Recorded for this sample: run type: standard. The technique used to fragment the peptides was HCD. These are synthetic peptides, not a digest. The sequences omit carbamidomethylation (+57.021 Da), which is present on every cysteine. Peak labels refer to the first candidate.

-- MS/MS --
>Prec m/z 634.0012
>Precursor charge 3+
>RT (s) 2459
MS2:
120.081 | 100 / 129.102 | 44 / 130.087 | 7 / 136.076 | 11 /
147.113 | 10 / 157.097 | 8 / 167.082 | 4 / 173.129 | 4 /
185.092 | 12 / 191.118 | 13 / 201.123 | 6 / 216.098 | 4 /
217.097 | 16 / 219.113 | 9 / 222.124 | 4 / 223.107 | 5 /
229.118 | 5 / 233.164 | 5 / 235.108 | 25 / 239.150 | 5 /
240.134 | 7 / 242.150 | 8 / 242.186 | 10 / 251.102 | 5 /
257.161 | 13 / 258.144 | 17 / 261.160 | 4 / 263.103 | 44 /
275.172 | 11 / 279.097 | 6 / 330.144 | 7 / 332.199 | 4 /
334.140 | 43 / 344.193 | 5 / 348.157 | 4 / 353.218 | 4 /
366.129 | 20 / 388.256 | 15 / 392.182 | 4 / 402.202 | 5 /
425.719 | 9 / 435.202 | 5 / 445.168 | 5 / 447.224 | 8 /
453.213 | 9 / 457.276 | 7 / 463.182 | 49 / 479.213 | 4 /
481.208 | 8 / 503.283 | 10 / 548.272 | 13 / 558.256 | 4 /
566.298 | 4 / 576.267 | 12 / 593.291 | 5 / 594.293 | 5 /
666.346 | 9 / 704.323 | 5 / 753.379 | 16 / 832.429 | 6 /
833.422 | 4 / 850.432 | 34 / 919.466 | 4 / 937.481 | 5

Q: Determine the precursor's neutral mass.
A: The calculation (m/z − 1.00728) × 3 returns 1898.982 Da.

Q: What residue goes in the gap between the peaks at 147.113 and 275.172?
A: The residue mass of glutamine (Q) is 128.059, which matches the gap of 128.059.

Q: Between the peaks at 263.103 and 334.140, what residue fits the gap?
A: A residue mass of 71.037, that of alanine (A), matches the observed gap of 71.037.

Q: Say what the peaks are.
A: imm(F) at 120.08; y1-H2O at 129.10; y1-NH3 at 130.09; imm(Y) at 136.08; y1 at 147.11; int PS-CO at 157.10; int PS-H2O at 167.08; int SL-CO at 173.13; int PS at 185.09; int AF-CO at 191.12; int SL at 201.12; int QS at 216.10; int AF at 219.11; int SY-CO at 223.11; int DL at 229.12; int FL-CO at 233.16; a2 at 235.11; int LQ at 242.15; int LK at 242.19; int SY at 251.10; y2-H2O at 257.16; y2-NH3 at 258.14; int FL at 261.16; b2 at 263.10; y2 at 275.17; int YD at 279.10; int PSY-H2O at 330.14; int AFL at 332.20; b3 at 334.14; int KQS at 344.19; int PSY at 348.16; int SYD at 366.13; y3 at 388.26; int YDL at 392.18; int DAFL at 447.22; a4 at 453.21; int LKQS at 457.28; int PSYD at 463.18; int SYDL at 479.21; b4 at 481.21; y4 at 503.28; a5 at 566.30; int PSYDL at 576.27; b5 at 594.29; y5 at 666.35; int PSYDLQ at 704.32; y6 at 753.38; b7-H2O at 832.43; b7-NH3 at 833.42; b8-H2O at 919.47; b8 at 937.48

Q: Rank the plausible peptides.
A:
1. FDAFLKQSLPSYDLQK - near certain, 99%

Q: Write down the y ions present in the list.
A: y1, y2, y3, y4, y5 and y6.